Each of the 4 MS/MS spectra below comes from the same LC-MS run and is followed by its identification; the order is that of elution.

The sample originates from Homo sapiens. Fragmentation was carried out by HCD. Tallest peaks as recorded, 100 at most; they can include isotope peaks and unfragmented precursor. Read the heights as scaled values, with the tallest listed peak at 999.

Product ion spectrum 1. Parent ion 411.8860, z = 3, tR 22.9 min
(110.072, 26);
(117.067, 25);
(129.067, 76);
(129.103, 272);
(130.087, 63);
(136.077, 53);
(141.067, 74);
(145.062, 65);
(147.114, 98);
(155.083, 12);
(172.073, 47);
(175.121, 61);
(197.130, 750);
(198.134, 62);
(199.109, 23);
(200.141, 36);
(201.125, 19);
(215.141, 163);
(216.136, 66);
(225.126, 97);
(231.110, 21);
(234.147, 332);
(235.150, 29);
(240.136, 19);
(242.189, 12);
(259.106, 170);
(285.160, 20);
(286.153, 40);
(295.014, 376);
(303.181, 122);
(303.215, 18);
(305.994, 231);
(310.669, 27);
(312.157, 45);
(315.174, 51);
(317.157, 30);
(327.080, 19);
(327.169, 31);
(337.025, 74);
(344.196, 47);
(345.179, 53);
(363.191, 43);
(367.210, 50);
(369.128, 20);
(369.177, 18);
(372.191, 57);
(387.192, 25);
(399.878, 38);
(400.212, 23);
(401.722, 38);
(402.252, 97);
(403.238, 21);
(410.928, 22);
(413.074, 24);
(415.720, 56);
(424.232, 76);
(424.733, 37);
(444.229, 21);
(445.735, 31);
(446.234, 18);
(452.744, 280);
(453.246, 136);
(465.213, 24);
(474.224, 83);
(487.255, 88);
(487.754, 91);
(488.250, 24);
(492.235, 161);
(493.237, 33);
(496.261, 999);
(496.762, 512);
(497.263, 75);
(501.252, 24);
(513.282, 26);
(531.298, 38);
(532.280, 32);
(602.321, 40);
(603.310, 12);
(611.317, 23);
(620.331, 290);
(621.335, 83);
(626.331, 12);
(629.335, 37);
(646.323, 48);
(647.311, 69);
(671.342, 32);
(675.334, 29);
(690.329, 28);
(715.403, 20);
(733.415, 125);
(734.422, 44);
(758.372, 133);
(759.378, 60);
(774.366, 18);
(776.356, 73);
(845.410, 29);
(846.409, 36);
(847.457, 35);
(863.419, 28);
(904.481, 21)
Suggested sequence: ELSGNIKEESK
Estimated probability: 99%
Could also be: none in contention
Theoretical neutral mass: 1232.6248 Da
Explained intensity: 60%
Bonds covered: 9 of 10
Protein match: Coiled-coil domain-containing protein 102B (CCDC102B, Q68D86)
Residues: 326-336
Order taken from the database: E1-L2
Peak annotations: internal SG-CO at 117.067; y1-H2O at 129.103; y1-NH3 at 130.087; internal SG at 145.062; y1 at 147.114; internal GN at 172.073; internal LS at 201.125; a2 at 215.141; y2-H2O at 216.136; b2-H2O at 225.126; y2 at 234.147; y2 isotope at 235.150; internal IK at 242.189; internal SGN at 259.106; internal GNI at 285.160; y5++ at 310.669; b3-H2O at 312.157; y3-H2O at 345.179; y3 at 363.191; y6++ at 367.210; b4-H2O at 369.177; internal LSGN at 372.191; b4 at 387.192; y7-NH3++ at 415.720; y7++ at 424.232; y7++ isotope at 424.733; y8-NH3++ at 444.229; y8++ at 452.744; y8++ isotope at 453.246; y4-H2O at 474.224; y9-H2O++ at 487.255; y9-H2O++ isotope at 487.754; y4 at 492.235; y4 isotope at 493.237; y9++ at 496.261; y9++ isotope at 496.762; y9++ 2nd isotope at 497.263; y5-H2O at 602.321; y5 at 620.331; y5 isotope at 621.335; y6-H2O at 715.403; y6 at 733.415; y6 isotope at 734.422; y7 at 847.457; y8 at 904.481

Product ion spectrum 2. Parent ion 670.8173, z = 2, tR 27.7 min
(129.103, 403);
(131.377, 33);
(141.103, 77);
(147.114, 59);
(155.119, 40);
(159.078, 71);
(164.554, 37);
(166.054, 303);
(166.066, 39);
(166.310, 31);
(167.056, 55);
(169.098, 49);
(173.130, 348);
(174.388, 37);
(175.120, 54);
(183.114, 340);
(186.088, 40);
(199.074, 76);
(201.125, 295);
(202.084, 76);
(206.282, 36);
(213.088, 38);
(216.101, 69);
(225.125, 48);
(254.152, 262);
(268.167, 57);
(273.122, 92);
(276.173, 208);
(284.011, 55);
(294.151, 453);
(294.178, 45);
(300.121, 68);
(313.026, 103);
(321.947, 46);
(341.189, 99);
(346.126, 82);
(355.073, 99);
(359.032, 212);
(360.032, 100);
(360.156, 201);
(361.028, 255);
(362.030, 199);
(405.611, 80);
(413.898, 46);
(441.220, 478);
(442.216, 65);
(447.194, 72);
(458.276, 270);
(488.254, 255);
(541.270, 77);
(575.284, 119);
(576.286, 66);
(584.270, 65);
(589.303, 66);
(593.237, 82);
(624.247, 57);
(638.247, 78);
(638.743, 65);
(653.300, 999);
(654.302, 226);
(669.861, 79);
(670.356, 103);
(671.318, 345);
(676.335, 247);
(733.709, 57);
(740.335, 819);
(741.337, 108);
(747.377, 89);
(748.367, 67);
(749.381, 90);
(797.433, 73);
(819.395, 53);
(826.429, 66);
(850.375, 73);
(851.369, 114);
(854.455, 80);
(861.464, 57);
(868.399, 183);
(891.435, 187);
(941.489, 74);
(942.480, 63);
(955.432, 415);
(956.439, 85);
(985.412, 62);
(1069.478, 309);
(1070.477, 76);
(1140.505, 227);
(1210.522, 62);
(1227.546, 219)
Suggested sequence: LSANSQSPDFKM(+15.99)
Estimated probability: 99%
Could also be: none in contention
Theoretical neutral mass: 1339.6078 Da
Explained intensity: 62%
Bonds covered: 10 of 11
Protein match: Coiled-coil domain-containing protein 102B (CCDC102B, Q68D86)
Residues: 400-411
Order taken from the database: P8-D9
Peak annotations: internal SA at 159.078; y1 at 166.054; y1 isotope at 167.056; a2 at 173.130; b2-H2O at 183.114; internal AN at 186.088; b2 at 201.125; internal NS at 202.084; internal PD at 213.088; internal SQ at 216.101; b3-H2O at 254.152; internal SAN at 273.122; internal FK at 276.173; y2 at 294.151; internal SPD at 300.121; internal PDF at 360.156; y3 at 441.220; internal SPDF at 447.194; internal PDFK at 488.254; b6-NH3 at 584.270; y5-CH4SO at 589.303; y5 at 653.300; y5 isotope at 654.302; y6-CH4SO at 676.335; y6 at 740.335; y6 isotope at 741.337; y7-H2O at 850.375; y7-NH3 at 851.369; y7 at 868.399; y8 at 955.432; y8 isotope at 956.439; y9 at 1069.478; y9 isotope at 1070.477; y10 at 1140.505; y11-NH3 at 1210.522; y11 at 1227.546

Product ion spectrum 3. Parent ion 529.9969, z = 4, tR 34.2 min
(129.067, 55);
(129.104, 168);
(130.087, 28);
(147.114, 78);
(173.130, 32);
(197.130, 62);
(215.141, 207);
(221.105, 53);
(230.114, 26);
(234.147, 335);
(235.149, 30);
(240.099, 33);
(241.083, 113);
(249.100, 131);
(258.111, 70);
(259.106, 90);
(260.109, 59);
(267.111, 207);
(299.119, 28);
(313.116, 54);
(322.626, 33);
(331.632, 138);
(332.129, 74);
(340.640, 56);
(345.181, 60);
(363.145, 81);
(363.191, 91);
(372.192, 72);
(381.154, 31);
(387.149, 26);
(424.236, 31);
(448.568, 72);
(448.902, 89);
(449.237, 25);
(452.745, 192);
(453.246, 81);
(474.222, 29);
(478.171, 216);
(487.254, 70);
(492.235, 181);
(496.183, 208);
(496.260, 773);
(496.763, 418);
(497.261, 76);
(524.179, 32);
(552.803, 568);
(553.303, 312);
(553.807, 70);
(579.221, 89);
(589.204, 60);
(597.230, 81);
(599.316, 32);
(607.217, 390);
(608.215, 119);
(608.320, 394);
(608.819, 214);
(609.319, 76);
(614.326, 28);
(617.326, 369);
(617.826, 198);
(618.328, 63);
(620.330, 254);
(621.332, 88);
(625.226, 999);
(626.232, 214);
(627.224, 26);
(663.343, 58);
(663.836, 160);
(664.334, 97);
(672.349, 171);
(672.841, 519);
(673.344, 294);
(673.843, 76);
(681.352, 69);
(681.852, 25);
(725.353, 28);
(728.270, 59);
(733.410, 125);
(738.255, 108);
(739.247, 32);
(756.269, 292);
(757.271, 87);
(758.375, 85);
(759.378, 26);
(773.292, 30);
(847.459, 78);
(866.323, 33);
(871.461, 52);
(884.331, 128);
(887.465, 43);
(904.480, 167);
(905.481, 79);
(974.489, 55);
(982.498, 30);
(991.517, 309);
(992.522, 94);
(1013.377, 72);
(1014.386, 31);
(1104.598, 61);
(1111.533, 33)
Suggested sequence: Q(+0.98)HNDEMQELSGNIKEESK
Estimated probability: 99%
Could also be: none in contention
Theoretical neutral mass: 2115.9379 Da
Explained intensity: 85%
Bonds covered: 16 of 17
Protein match: Coiled-coil domain-containing protein 102B (CCDC102B, Q68D86)
Residues: 319-336
Order taken from the database: Q1-H2
Peak annotations: y1-H2O at 129.104; y1-NH3 at 130.087; y1 at 147.114; internal QE-CO at 230.114; y2 at 234.147; y2 isotope at 235.149; internal QE-H2O at 240.099; b2-H2O at 249.100; internal QE at 258.111; internal SGN at 259.106; internal MQ at 260.109; b2 at 267.111; b5++ at 313.116; y3-H2O at 345.181; b3-H2O at 363.145; y3 at 363.191; internal LSGN at 372.192; b3 at 381.154; y7++ at 424.236; y8++ at 452.745; y8++ isotope at 453.246; y4-H2O at 474.222; b4-H2O at 478.171; y9-H2O++ at 487.254; y4 at 492.235; b4 at 496.183; y9++ at 496.260; y9++ isotope at 496.763; y9++ 2nd isotope at 497.261; y10++ at 552.803; y10++ isotope at 553.303; y10++ 2nd isotope at 553.807; a5 at 597.230; b5-H2O at 607.217; b5-H2O isotope at 608.215; y11-H2O++ at 608.320; y11-H2O++ isotope at 608.819; y11-H2O++ 2nd isotope at 609.319; y11++ at 617.326; y11++ isotope at 617.826; y11++ 2nd isotope at 618.328; y5 at 620.330; y5 isotope at 621.332; b5 at 625.226; b5 isotope at 626.232; y12-H2O++ at 672.349; y12-NH3++ at 672.841; y12-NH3++ isotope at 673.344; y12-NH3++ 2nd isotope at 673.843; y12++ at 681.352; y12++ isotope at 681.852; a6 at 728.270; y6 at 733.410; b6-H2O at 738.255; b6-NH3 at 739.247; b6 at 756.269; b6 isotope at 757.271; y7 at 847.459; b7-H2O at 866.323; b7 at 884.331; y8 at 904.480; y8 isotope at 905.481; y9-NH3 at 974.489; y9 at 991.517; y9 isotope at 992.522; b8 at 1013.377; b8 isotope at 1014.386; y10 at 1104.598

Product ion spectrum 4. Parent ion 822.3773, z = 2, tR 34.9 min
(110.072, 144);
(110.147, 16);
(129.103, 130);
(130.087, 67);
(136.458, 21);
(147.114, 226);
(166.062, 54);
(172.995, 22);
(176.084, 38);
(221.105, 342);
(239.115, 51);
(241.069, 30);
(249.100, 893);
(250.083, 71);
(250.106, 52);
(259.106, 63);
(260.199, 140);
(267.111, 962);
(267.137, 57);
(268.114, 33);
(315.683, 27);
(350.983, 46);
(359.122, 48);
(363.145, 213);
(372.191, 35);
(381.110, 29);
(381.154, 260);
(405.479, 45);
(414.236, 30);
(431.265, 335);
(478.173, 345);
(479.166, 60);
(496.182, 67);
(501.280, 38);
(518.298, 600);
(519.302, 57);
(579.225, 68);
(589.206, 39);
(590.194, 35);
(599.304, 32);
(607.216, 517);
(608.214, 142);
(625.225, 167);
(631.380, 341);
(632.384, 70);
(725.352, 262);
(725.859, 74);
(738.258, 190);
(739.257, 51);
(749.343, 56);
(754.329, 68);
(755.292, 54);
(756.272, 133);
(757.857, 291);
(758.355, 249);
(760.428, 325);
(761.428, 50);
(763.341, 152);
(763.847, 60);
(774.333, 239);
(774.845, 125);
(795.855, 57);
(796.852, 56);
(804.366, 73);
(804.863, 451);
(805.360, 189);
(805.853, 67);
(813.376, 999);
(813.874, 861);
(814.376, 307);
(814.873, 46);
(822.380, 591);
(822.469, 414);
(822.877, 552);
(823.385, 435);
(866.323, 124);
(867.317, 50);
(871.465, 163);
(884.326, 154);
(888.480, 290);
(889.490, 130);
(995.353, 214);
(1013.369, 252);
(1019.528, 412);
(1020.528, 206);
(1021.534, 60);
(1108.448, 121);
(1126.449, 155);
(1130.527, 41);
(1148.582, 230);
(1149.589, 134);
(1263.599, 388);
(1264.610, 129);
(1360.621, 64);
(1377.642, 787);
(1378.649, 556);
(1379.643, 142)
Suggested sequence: Q(+0.98)HNDEMQELSGNIK
Estimated probability: 99%
Could also be: none in contention
Theoretical neutral mass: 1642.7257 Da
Explained intensity: 80%
Bonds covered: 12 of 13
Protein match: Coiled-coil domain-containing protein 102B (CCDC102B, Q68D86)
Residues: 319-332
Order taken from the database: G11-N12
Peak annotations: H immonium at 110.072; y1-H2O at 129.103; y1-NH3 at 130.087; y1 at 147.114; a2 at 239.115; b2-H2O at 249.100; b2-NH3 at 250.083; b2-H2O isotope at 250.106; internal SGN at 259.106; y2 at 260.199; b2 at 267.111; b2 isotope at 268.114; internal NDE at 359.122; b3-H2O at 363.145; internal LSGN at 372.191; b3 at 381.154; y4-NH3 at 414.236; y4 at 431.265; b4-H2O at 478.173; b4 at 496.182; y5 at 518.298; y5 isotope at 519.302; b5-H2O at 607.216; b5-H2O isotope at 608.214; b5 at 625.225; y6 at 631.380; y6 isotope at 632.384; b6-H2O at 738.258; b6-H2O isotope at 739.257; y13-NH3++ at 749.343; b6 at 756.272; y13++ at 757.857; y13++ isotope at 758.355; y7 at 760.428; y7 isotope at 761.428; precursor-H2O++ at 813.376; precursor-H2O++ isotope at 813.874; precursor-H2O++ 2nd isotope at 814.376; precursor-H2O++ 3rd isotope at 814.873; precursor++ at 822.380; precursor++ isotope at 822.877; precursor++ 2nd isotope at 823.385; b7-H2O at 866.323; y8-NH3 at 871.465; b7 at 884.326; y8 at 888.480; y8 isotope at 889.490; b8-H2O at 995.353; b8 at 1013.369; y9 at 1019.528; y9 isotope at 1020.528; y9 2nd isotope at 1021.534; b9-H2O at 1108.448; b9 at 1126.449; y11 at 1263.599; y11 isotope at 1264.610; y12-NH3 at 1360.621; y12 at 1377.642; y12 isotope at 1378.649; y12 2nd isotope at 1379.643